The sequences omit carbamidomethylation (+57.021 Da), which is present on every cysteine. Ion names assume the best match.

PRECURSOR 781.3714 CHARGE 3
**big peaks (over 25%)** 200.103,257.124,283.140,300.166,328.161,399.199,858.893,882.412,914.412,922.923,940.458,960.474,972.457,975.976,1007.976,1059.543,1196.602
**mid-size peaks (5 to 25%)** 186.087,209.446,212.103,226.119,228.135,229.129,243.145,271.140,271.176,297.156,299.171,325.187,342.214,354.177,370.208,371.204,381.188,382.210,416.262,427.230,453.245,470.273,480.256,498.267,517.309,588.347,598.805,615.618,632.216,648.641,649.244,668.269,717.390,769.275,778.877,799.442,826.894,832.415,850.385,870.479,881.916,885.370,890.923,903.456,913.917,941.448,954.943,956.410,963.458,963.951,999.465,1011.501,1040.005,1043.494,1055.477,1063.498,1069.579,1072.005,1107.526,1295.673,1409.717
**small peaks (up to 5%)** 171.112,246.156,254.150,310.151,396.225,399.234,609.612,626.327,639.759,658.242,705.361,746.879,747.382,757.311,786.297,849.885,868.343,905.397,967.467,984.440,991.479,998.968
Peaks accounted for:
246.156  y2
416.262  y4
517.309  y5
588.347  y6
717.390  y7
832.415  y8
903.456  y9
960.474  y10
1059.543  y11
1196.602  y12
598.805  y12^2+
1295.673  y13
1409.717  y14
705.361  y14^2+
778.877  y15^2+
858.893  y16^2+
922.923  y17^2+
972.457  y18^2+
1007.976  y19^2+
1043.494  y20^2+
1072.005  y21^2+
1107.526  y22^2+
200.103  b3
257.124  b4
328.161  b5
399.199  b6
498.267  b7
626.327  b8
229.129  y2-17
342.214  y3-17
399.234  y4-17
746.879  y15-64^2+
826.894  y16-64^2+
849.885  y16-18^2+
850.385  y16-17^2+
890.923  y17-64^2+
913.917  y17-18^2+
914.412  y17-17^2+
940.458  y18-64^2+
963.458  y18-18^2+
963.951  y18-17^2+
975.976  y19-64^2+
998.968  y19-18^2+
999.465  y19-17^2+
1011.501  y20-64^2+
1040.005  y21-64^2+
1063.498  y21-17^2+
310.151  b5-18
381.188  b6-18
480.256  b7-18
300.166  a5
371.204  a6
470.273  a7
171.112  AV internal
228.135  VQ internal
271.140  AAGA internal
299.171  AVQ internal
370.208  AAVQ internal
747.382  y15-64^2+ isotope
Top candidate: GAAGAAVQCM[Oxidation]NVHVGADEATGLRA - 0.99
Modified residues: oxidation on M10 | Formula: C94H156N32O34S2 | Monoisotopic mass: 2341.0903 Da | Precursor error: +0.9 ppm | Backbone bonds with an ion: 20 of 23 | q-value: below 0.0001 | Protein: N-acetyl-gamma-glutamyl-phosphate reductase (argC1, Q0KF49) | Location: 292-315 | Species: Cupriavidus necator | Observed mass: 2341.092 Da | Order taken from the database: G1-A2, G21-L22, R23-A24

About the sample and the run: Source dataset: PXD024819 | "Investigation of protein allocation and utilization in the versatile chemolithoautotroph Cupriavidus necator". The sample was obtained from Cupriavidus necator H16. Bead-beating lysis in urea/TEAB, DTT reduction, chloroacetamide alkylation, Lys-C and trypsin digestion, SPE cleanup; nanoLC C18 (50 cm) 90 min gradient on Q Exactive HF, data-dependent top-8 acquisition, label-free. The sample: strain: H16 (DSM 428); genome: GCA_000009285.2; material: whole cells; setting: chemostat steady state; medium: minimal medium, ammonium limitation (fructose carbon source); dilution rate: 0.20 per hour. Enzyme: trypsin. MS2 spectra: HCD, acquired on Q Exactive HF.